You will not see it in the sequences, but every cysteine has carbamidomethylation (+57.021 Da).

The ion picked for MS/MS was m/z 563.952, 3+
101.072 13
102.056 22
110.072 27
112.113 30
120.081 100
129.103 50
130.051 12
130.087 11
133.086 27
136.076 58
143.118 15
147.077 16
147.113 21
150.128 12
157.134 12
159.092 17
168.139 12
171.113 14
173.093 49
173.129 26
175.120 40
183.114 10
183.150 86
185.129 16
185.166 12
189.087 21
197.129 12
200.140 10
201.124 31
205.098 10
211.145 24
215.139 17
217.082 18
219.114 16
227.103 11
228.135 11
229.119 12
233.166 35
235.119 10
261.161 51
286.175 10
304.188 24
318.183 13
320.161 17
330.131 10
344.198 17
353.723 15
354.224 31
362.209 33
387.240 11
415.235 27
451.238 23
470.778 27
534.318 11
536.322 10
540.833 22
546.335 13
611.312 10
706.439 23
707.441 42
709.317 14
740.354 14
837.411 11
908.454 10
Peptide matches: {"[Delta:H(2)C(2)]-ALEEALEAKEEFER": "60%", "anything else": "40%"}
Neutral mass: 1688.834 Da
Fragment ions: 102.056 immonium E, 120.081 immonium F, 175.120 y1, 183.150 a2, 211.145 b2, 330.131 int. EEA, 611.312 y10^2, 709.317 y5, 740.354 y12^2, 837.411 y6, 908.454 y7

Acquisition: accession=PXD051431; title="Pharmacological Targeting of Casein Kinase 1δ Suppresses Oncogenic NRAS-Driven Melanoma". Organism: Homo sapiens. Conditions of this sample: strain: SK-MEL-103; material: cells; treatment: bait: FLAG-S-NRAS Q61R; extract: tandem affinity purification (anti-FLAG then S-protein). Digested with trypsin. Fragment spectra were generated by HCD and measured on Q Exactive.